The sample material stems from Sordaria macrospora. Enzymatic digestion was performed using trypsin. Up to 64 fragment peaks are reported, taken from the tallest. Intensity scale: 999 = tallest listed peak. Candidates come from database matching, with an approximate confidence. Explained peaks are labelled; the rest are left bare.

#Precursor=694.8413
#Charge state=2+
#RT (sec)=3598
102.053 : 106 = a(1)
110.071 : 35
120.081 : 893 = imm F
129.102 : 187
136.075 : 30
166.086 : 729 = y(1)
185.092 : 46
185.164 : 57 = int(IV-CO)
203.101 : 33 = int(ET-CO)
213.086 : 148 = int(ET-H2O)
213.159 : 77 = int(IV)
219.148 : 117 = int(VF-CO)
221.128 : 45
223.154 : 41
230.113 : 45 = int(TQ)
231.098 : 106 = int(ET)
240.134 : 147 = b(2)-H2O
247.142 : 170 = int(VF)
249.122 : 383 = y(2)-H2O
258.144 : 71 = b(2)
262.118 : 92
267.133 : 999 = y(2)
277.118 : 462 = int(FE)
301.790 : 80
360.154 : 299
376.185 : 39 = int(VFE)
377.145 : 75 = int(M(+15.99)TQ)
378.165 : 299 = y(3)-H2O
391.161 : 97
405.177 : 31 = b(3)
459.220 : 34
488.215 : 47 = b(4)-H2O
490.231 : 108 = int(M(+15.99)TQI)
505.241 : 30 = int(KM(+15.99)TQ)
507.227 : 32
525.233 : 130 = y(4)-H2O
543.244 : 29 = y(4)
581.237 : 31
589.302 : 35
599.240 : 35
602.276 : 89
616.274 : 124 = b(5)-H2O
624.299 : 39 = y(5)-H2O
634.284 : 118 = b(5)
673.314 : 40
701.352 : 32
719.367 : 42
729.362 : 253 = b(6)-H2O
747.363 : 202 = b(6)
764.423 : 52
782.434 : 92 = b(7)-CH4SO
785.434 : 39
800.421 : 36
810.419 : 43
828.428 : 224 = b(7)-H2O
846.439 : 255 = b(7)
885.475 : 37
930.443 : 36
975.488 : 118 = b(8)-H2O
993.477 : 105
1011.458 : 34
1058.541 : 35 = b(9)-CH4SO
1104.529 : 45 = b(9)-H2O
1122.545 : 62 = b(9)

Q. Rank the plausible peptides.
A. EKM(+15.99)TQIVFETF (0.99)